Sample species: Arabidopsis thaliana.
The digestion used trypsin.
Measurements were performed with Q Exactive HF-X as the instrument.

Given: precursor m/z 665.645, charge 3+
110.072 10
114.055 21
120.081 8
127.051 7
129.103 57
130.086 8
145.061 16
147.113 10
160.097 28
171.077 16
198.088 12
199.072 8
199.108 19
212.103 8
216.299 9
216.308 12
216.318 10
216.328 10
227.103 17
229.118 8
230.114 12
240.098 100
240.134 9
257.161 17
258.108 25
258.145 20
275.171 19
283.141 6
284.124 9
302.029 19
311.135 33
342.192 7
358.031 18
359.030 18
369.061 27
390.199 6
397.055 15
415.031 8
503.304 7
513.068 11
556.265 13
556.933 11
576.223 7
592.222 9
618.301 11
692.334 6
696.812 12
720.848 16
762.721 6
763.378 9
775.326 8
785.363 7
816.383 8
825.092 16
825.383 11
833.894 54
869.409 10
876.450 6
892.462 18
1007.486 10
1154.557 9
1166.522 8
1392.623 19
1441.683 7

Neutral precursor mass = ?
Computed: 1993.913 Da. Method: (m/z − 1.00728) × 3.

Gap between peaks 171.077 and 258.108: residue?
The spacing of 87.031 matches serine (S), whose residue mass is 87.032.

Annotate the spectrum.
y1 at 147.113 | y2 at 275.171 | y3 at 390.199 | y7 at 892.462 | y8 at 1007.486 | y9 at 1154.557 | y11^2 at 692.334 | y12^2 at 720.848 | y13^2 at 785.363 | y14^2 at 833.894 | y15^2 at 869.409 | b1 at 114.055 | b2 at 171.077 | b3 at 258.108 | y1-H2O at 129.103 | y1-NH3 at 130.086 | y2-H2O at 257.161 | y2-NH3 at 258.145 | y14-NH3^2 at 825.383 | b3-H2O at 240.098 | b4-H2O at 311.135 | a3 at 230.114 | int(GS-H2O) at 127.051 | int(GS) at 145.061 | int(PE-CO) at 199.108 | int(PE) at 227.103 | int(PEG) at 284.124 | immonium F at 120.081

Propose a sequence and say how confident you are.
(ac)-AGSAPEGTQFDARQFDQK
Est. probability: 99%
Other candidates: none close

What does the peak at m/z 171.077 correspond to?
The identity of the m/z 171.077 peak is b2: the first 2 residues (AG), charge 1+.

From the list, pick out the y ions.
y1, y2, y3, y7, y8, y9, y11, y12, y13, y14 and y15.

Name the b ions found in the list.
b1, b2 and b3.